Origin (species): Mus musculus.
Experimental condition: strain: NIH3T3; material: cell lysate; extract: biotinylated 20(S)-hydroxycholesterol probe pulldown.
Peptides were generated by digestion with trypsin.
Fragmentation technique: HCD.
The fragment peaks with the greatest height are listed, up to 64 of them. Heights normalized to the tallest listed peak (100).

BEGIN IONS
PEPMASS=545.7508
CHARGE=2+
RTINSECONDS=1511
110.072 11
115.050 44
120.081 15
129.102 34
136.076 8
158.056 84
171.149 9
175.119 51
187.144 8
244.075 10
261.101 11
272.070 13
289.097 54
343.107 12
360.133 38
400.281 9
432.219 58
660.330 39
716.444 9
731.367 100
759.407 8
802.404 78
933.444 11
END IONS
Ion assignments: 175.119 y1, 432.219 y4, 660.330 y6, 731.367 y7, 802.404 y8, 933.444 y9, 158.056 b1, 289.097 b2, 360.133 b3, 272.070 b2-NH3, 343.107 b3-NH3, 261.101 a2
Plausible peptides:
1) [Carbamyl]-NMAALDAADR [medium, 80%]